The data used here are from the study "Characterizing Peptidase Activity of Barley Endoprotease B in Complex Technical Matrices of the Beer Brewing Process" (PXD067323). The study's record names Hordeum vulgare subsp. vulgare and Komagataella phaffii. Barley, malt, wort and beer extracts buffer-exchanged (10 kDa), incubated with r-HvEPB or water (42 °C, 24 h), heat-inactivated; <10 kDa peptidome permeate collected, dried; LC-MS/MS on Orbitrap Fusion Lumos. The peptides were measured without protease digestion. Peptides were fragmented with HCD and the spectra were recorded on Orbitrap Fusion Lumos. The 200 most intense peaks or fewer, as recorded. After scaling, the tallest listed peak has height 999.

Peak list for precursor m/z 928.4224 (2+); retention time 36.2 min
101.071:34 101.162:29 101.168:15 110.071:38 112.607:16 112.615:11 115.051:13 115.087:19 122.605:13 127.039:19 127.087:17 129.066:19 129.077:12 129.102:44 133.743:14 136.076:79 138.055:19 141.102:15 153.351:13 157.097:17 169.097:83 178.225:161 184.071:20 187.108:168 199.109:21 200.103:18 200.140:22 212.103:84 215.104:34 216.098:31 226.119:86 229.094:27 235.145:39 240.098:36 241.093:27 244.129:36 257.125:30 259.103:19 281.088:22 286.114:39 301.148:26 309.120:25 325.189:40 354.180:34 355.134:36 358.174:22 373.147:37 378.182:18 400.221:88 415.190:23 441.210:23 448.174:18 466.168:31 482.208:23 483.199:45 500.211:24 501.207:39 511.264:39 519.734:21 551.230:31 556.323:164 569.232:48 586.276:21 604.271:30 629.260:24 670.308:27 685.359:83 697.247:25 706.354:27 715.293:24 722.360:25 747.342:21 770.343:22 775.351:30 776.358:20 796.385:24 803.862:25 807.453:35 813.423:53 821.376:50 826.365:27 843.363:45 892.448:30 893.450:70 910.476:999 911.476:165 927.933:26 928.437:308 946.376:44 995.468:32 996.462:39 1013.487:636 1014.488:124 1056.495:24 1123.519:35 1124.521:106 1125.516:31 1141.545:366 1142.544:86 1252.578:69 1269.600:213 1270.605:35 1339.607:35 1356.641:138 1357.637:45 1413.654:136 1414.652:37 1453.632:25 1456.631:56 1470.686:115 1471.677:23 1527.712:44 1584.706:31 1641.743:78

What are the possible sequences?
DVGGGGGSQQC(+57.02)PQERPNL [secure]

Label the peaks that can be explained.
y8 = 1013.487 | y9 = 1141.545 | y10 = 1269.600 | y11 = 1356.641 | y12 = 1413.654 | y13 = 1470.686 | y14 = 1527.712 | y15 = 1584.706 | y16 = 1641.743 | y16(2+) = 821.376 | b2 = 215.104 | b7 = 500.211 | b9 = 715.293 | b10 = 843.363 | y3-H2O = 325.189 | y8-H2O = 995.468 | y8-NH3 = 996.462 | y9-H2O = 1123.519 | y9-NH3 = 1124.521 | y10-NH3 = 1252.578 | y11-NH3 = 1339.607 | y11-NH3(2+) = 670.308 | y13-NH3 = 1453.632 | b7-H2O = 482.208 | b8-H2O = 569.232 | a2 = 187.108 | a3 = 244.129 | int(GG) = 115.051 | int(VG-CO) = 129.102 | int(VG) = 157.097 | int(PN) = 212.103 | int(SQ) = 216.098 | int(PQ) = 226.119 | int(GGGG) = 229.094 | int(QQ) = 257.125 | int(GGGS) = 259.103 | int(PQER) = 511.264 | int(PQERPN) = 722.360 | Imm-Q = 101.071 | y8 iso1 = 1014.488 | y9-NH3 iso1 = 1125.516 | y9 iso1 = 1142.544 | y10 iso1 = 1270.605 | y11 iso1 = 1357.637 | y12 iso1 = 1414.652 | y13 iso1 = 1471.677

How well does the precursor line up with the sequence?
The computed m/z is 928.4212; the error is therefore +1.3 ppm.

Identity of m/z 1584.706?
The peak at m/z 1584.706 is the ion y15, which here means the last 15 residues (GGGGSQQCPQERPNL), charge 1+.